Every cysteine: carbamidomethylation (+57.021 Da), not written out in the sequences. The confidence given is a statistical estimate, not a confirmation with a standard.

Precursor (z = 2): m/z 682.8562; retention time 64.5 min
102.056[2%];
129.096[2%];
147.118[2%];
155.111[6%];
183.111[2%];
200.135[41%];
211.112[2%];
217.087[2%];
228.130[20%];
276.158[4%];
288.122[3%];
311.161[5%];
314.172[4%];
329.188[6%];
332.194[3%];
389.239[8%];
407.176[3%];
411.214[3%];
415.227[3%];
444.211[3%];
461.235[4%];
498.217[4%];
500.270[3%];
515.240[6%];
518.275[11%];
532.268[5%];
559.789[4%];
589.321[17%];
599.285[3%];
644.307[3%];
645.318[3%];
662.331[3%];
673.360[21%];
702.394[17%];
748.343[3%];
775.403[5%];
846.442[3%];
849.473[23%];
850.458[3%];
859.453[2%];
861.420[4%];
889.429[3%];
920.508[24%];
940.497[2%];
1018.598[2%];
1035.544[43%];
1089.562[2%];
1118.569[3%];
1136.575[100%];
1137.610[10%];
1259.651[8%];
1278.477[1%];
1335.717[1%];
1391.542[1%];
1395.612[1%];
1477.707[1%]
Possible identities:
- NLTDAFLAEIEK at M+1 (strong)
PTMs: none
Calculated mass: 1362.7031 Da
Share of listed intensity explained: 85%
Backbone bonds with an ion: 10 of 11
Precursor neutral mass: 1363.698 Da (M+1 peak)
Assignments: 1136.58 -> y10; 1035.54 -> y9; 200.14 -> a2; 920.51 -> y8; 849.47 -> y7; 673.36 -> precursor-H2O²⁺; 228.13 -> b2; 589.32 -> y5; 702.39 -> y6; 518.28 -> y4; 389.24 -> y3; 515.24 -> b5; 329.19 -> b3; 775.40 -> b7; 311.16 -> b3-H2O; 559.79 -> y10-H2O²⁺; 276.16 -> y2; 314.17 -> LAE internal; 461.24 -> FLAE internal; 498.22 -> b5-NH3; 332.19 -> AFL internal; 444.21 -> b4; 500.27 -> y4-H2O; 644.31 -> b6-H2O; 645.32 -> b6-H2O isotope; 662.33 -> b6; 846.44 -> b8; 1118.57 -> y10-H2O; 288.12 -> TDA internal; 102.06 -> imm E; 147.12 -> y1; 211.11 -> b2-NH3; 217.09 -> TD internal

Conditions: Enzyme used for proteolysis: trypsin.